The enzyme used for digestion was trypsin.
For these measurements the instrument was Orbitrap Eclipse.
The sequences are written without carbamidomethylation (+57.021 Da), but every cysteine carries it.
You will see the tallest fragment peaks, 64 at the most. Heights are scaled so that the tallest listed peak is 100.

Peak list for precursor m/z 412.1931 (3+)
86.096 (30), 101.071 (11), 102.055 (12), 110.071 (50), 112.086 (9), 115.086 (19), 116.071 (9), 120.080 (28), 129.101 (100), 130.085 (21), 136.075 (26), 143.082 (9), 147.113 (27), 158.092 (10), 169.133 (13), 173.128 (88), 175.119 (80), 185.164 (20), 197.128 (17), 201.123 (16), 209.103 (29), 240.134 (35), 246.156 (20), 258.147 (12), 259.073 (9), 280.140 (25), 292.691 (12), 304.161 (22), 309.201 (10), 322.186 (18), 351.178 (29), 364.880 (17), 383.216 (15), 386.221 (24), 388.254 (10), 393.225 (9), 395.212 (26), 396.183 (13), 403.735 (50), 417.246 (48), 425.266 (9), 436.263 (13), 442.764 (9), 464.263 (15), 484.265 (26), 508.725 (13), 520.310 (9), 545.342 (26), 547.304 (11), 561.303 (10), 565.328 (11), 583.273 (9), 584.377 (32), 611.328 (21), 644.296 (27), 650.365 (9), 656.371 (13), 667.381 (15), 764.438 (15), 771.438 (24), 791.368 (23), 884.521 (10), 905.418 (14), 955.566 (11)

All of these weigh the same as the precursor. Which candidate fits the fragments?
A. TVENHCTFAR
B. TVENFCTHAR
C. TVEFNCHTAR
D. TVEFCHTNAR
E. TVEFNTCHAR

Option B: TVENFCTHAR.

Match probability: 0.99
Peaks accounted for: a(2) (173.128); y(1) (175.119); immonium H (110.071); immonium F (120.080); y(5) (644.296); y(4) (484.265); y(6) (791.368); y(2) (246.156); b(2) (201.123); y(3) (383.216); y(7) (905.418); y(8)-H2O^2 (508.725); y(6)^2 (396.183); immonium E (102.055); y(1)-NH3 (158.092); immonium R-NH3 (112.086)